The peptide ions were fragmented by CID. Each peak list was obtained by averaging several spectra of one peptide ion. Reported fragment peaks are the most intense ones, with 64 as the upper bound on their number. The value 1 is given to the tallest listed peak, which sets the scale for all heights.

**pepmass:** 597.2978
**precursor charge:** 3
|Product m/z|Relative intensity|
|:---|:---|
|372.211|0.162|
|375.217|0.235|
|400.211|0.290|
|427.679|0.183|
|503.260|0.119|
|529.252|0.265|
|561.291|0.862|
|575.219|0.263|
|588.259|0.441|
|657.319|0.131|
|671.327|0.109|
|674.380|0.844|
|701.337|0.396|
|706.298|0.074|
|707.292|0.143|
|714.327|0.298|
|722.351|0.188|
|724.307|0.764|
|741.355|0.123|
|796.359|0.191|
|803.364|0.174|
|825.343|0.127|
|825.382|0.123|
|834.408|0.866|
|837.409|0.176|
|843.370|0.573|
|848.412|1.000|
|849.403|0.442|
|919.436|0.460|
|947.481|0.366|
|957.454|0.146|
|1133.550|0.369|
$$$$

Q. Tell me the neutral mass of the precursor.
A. 1788.872 Da. Working: subtract the proton mass 1.00728 from the m/z, then multiply by 3.

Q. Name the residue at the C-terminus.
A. The residue is lysine (K).

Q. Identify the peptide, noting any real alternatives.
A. LASGAEQGELC[Carbamidomethyl]IWDLK
How sure: very high, 99%

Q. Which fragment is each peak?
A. a5 (372.211) | y3 (375.217) | b5 (400.211) | b6 (529.252) | y4 (561.291) | internal C[Carbamidomethyl]IWD (575.219) | b7 (657.319) | y5 (674.380) | b8 (714.327) | y14^2 (803.364) | b9-18 (825.343) | y6 (834.408) | b9 (843.370) | y7 (947.481) | y9 (1133.550)